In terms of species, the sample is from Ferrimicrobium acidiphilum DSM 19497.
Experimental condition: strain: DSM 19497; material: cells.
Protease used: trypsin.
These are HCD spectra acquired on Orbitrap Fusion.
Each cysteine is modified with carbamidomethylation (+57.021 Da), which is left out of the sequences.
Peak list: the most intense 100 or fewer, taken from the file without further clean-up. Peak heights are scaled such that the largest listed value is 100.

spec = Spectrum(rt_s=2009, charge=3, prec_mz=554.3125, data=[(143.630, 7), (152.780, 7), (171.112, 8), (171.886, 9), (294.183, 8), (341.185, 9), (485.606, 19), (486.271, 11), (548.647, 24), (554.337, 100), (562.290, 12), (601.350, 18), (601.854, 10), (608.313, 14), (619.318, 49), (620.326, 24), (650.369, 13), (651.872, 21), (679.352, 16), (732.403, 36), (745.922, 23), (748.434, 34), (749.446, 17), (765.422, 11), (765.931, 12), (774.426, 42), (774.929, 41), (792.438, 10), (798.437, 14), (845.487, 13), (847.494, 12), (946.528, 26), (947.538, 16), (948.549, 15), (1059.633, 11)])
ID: LGTSTAAITLIGSDGKR (firm, 99%)
Modified residues: none; Calculated mass: 1659.9155 Da; Precursor error: +0.1 ppm; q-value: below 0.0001; Precursor neutral mass: 1659.916 Da; Residues the ladder does not order: T3-S4, S13-R17
Peak annotations: 619.32: y6 | 774.43: y16++ | 774.93: y16++ isotope | 732.40: y7 | 946.53: y9 | 548.65: prec-NH3+++ | 620.33: y6 isotope | 745.92: y15++ | 651.87: y13++ | 601.35: y12++ | 947.54: y9 isotope | 948.55: y9 2nd isotope | 798.44: b9-H2O | 845.49: y8 | 562.29: y5 | 765.93: y16-H2O++ isotope | 765.42: y16-H2O++ | 1059.63: y10 | 601.85: y12++ isotope | 341.19: b4-H2O | 171.11: b2